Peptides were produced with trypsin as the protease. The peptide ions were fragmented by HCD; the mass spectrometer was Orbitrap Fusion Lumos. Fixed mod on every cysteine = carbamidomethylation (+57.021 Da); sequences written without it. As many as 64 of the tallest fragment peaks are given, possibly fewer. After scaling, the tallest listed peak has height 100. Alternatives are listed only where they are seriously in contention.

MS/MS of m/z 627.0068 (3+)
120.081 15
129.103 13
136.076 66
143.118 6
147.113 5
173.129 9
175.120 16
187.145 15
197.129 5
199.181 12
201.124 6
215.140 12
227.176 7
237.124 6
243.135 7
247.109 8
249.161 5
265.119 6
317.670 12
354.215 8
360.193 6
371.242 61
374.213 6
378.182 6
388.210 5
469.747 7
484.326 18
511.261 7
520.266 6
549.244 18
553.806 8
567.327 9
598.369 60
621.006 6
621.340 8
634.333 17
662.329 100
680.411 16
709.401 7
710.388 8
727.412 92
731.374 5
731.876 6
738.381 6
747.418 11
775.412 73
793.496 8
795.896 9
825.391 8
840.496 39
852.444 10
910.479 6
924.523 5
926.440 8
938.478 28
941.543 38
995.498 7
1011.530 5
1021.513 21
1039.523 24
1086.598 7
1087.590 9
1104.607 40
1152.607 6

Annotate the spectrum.
* 175.120 = y1
* 371.242 = y3
* 484.326 = y4
* 598.369 = y5
* 727.412 = y6
* 840.496 = y7
* 941.543 = y8
* 1104.607 = y9
* 549.244 = b4
* 662.329 = b5
* 775.412 = b6
* 388.210 = b6++
* 938.478 = b7
* 469.747 = b7++
* 1039.523 = b8
* 520.266 = b8++
* 1152.607 = b9
* 354.215 = y3-NH3
* 709.401 = y6-H2O
* 710.388 = y6-NH3
* 924.523 = y8-NH3
* 1086.598 = y9-H2O
* 1087.590 = y9-NH3
* 1021.513 = b8-H2O
* 511.261 = b8-H2O++
* 634.333 = a5
* 747.418 = a6
* 910.479 = a7
* 1011.530 = a8
* 621.006 = precursor-H2O+++
* 621.340 = precursor-NH3+++
* 187.145 = internal TL-CO
* 197.129 = internal PV
* 199.181 = internal II-CO
* 215.140 = internal TL
* 227.176 = internal II
* 237.124 = internal YT-CO
* 243.135 = internal LE
* 247.109 = internal YT-H2O
* 265.119 = internal YT
* 136.076 = immonium Y

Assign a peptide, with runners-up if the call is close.
1. YRDNIIYTLENLPVR - high

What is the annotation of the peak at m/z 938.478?
For m/z 938.478, the assignment is b7: the first 7 residues (YRDNIIY), charge 1+.

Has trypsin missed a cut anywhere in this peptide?
The count is 1, after R2.